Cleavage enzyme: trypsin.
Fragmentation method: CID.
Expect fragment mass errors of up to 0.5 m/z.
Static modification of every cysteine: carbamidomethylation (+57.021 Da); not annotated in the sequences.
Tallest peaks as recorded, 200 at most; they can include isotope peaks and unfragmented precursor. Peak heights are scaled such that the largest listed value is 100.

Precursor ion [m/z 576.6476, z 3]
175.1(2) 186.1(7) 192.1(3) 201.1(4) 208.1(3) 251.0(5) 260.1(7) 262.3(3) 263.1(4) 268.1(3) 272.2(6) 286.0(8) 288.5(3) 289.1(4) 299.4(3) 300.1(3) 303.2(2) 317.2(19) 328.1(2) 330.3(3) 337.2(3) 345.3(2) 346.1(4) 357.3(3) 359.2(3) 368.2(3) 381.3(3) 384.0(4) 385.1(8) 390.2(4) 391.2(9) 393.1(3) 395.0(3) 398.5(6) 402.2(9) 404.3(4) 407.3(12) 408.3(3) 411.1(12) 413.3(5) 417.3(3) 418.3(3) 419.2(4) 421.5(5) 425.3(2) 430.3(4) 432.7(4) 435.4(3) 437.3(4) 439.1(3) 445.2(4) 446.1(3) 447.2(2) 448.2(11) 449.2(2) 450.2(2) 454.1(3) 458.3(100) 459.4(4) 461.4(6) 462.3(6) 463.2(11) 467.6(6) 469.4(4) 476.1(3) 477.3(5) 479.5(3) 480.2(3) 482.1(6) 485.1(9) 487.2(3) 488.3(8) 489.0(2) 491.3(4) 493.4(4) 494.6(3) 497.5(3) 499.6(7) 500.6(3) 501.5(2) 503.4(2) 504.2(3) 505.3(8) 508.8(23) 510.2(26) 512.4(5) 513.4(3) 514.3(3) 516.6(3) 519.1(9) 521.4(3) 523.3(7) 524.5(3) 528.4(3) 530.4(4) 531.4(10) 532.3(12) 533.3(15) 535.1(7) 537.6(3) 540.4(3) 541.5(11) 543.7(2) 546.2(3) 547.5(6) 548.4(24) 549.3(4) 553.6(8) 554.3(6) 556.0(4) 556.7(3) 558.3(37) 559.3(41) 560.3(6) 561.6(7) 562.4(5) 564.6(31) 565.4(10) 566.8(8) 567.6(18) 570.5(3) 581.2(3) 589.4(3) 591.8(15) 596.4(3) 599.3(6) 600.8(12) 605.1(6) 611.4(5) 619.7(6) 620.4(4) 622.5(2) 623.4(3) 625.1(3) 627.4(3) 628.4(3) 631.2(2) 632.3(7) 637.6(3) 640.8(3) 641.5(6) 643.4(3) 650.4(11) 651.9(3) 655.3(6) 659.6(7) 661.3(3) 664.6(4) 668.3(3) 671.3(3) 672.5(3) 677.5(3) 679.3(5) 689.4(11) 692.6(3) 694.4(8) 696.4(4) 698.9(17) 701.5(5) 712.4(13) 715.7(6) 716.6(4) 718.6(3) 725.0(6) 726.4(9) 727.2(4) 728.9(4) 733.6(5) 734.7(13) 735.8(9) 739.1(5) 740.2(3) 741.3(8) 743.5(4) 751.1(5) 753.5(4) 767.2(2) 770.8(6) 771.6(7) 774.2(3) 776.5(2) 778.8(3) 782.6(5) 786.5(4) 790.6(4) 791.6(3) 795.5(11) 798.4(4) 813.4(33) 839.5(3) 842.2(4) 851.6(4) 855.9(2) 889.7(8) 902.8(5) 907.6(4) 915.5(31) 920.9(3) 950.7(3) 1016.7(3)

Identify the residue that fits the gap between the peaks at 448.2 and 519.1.
The distance between the peaks is 70.9, which fits the residue mass of alanine (A), 71.0.

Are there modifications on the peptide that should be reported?
No modification to report.

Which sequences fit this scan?
ELADVALTPEGLAGMIK
How sure: 0.99

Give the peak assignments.
m/z 391.2: y3
m/z 448.2: y4
m/z 519.1: y5
m/z 689.4: y7
m/z 915.5: y9
m/z 458.3: y9^2
m/z 508.8: y10^2
m/z 600.8: y12^2
m/z 650.4: y13^2
m/z 599.3: b6
m/z 712.4: b7
m/z 813.4: b8
m/z 407.3: b8^2
m/z 591.8: y12-18^2
m/z 698.9: y14-18^2
m/z 411.1: b4-18
m/z 510.2: b5-18
m/z 795.5: b8-18
m/z 449.2: y4+i

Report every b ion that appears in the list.
b6, b7 and b8.

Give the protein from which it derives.
Aspartyl/glutamyl-tRNA(Asn/Gln) amidotransferase subunit B (gatB, O30509), residues 359 to 375.